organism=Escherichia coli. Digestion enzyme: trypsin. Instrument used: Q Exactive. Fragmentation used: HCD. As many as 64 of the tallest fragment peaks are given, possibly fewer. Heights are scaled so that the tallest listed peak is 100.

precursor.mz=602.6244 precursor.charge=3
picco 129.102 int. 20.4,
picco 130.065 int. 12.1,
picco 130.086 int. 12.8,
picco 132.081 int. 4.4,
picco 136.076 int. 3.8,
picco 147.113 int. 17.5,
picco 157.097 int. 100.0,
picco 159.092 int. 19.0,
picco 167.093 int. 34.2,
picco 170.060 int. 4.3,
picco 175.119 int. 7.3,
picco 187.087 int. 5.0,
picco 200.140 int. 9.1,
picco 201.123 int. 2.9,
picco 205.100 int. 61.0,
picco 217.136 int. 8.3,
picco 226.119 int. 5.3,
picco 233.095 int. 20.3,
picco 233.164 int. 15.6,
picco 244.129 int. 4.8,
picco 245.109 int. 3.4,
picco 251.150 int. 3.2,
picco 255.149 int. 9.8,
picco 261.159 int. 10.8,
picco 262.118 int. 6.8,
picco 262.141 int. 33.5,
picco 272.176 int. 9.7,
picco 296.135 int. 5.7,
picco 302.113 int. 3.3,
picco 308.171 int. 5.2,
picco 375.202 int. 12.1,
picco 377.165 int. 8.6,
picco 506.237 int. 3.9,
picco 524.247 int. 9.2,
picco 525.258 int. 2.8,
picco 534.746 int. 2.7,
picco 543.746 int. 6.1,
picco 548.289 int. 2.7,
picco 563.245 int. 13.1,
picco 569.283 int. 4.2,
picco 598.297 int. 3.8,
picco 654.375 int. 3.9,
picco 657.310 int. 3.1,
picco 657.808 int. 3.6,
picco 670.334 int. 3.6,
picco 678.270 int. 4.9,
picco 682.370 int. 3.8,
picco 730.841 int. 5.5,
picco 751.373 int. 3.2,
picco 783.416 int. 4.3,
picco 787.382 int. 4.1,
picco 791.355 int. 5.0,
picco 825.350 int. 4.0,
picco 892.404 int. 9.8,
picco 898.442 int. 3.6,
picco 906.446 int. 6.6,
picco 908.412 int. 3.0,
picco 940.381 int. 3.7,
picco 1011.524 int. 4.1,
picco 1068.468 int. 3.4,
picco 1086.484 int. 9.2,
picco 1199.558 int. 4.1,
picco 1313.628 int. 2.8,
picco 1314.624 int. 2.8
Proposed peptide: TMLFNIH(+57.02)TLDWDDK
Assignment confidence: 0.90
Lower-ranked matches: -
Calculated monoisotopic mass: 1804.8454 Da
Explained intensity: 57%
Protein match: Glycerol kinase (glpK, P0A6F4)
Residues: 190-203
Taxon: Escherichia coli
Precursor neutral mass: 1804.851 Da
Explained peaks: 147.113 -> y1, 262.141 -> y2, 377.165 -> y3, 563.245 -> y4, 678.270 -> y5, 791.355 -> y6, 892.404 -> y7, 1086.484 -> y8, 543.746 -> y8++, 1199.558 -> y9, 1313.628 -> y10, 657.310 -> y10++, 730.841 -> y11++, 787.382 -> y12++, 525.258 -> y12+++, 233.095 -> b2, 129.102 -> y1-H2O, 130.086 -> y1-NH3, 244.129 -> y2-H2O, 245.109 -> y2-NH3, 1068.468 -> y8-H2O, 534.746 -> y8-H2O++, 205.100 -> a2, 233.164 -> int LF-CO, 261.159 -> int LF, 262.118 -> int FN, 296.135 -> int H(+57.02)T, 302.113 -> int DW, 308.171 -> int IH(+57.02), 375.202 -> int LFN, 524.247 -> int H(+57.02)TLD, 569.283 -> int FNIH(+57.02), 159.092 -> imm. W, 657.808 -> y10++ 13C, 1314.624 -> y10 13C